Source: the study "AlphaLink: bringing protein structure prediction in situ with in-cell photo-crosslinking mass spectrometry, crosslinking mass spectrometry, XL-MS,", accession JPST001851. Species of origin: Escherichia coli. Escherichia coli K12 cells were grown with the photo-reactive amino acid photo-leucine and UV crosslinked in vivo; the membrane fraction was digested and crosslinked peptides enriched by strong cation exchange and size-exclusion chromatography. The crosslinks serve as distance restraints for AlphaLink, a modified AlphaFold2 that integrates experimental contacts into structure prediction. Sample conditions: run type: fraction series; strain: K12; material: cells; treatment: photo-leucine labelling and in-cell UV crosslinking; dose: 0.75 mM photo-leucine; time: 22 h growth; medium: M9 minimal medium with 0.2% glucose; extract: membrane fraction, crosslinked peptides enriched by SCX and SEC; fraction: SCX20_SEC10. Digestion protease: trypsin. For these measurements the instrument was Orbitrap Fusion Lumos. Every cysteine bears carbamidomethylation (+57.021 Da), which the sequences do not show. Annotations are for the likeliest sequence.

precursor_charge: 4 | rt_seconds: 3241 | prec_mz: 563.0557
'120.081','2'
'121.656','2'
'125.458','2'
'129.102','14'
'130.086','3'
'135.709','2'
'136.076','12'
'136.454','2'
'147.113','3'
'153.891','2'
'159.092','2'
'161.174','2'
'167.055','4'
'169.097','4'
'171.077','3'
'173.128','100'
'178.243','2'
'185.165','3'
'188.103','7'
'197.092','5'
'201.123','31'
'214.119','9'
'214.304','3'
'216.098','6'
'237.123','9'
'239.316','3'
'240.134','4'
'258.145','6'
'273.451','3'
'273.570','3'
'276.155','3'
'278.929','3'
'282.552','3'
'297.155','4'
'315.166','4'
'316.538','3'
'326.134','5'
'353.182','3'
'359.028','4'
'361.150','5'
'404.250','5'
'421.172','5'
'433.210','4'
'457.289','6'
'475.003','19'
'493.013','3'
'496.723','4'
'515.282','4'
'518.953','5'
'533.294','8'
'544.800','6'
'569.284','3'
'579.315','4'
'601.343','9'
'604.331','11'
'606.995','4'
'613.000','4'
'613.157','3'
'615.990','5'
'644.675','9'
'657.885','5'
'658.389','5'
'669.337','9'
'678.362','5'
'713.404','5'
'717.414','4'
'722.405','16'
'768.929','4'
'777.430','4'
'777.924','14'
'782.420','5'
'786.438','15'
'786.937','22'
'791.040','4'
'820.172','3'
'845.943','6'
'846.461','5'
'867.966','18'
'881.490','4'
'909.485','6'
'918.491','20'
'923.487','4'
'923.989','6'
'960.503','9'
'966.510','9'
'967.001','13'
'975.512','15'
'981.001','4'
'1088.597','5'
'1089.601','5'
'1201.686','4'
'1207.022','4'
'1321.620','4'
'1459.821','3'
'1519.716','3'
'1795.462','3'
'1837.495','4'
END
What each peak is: y1 = 147.113, y2 = 276.155, y3 = 404.250, y4 = 533.294, y5 = 604.331, y6 = 717.414, y7 = 846.461, y8 = 960.503, y9 = 1088.597, y9++ = 544.800, y10 = 1201.686, y10++ = 601.343, y11++ = 657.885, y12++ = 722.405, y13++ = 786.438, y14++ = 867.966, y15++ = 918.491, y16++ = 975.512, b2 = 201.123, b5 = 515.282, b16++ = 923.487, y1-H2O = 129.102, y1-NH3 = 130.086, y2-H2O = 258.145, y12-H2O++ = 713.404, y13-H2O++ = 777.430, y13-NH3++ = 777.924, y15-H2O++ = 909.485, y16-H2O++ = 966.510, y16-NH3++ = 967.001, a2 = 173.128, internal NT-CO = 188.103, internal VN = 214.119, internal NT = 216.098, internal VNT-H2O = 297.155, internal VNT = 315.166, internal YQE = 421.172, Y immonium = 136.076, y11++ isotope = 658.389, y13++ isotope = 786.937, b16++ isotope = 923.989, y9 isotope = 1089.601
Leading candidate: SLVNTYQEILKNELAEKEK 0.99
Precursor mass error: -0.6 ppm | Backbone bonds with an ion: 17 of 18 | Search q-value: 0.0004 | Organism: Escherichia coli | Precursor neutral mass: 2248.194 Da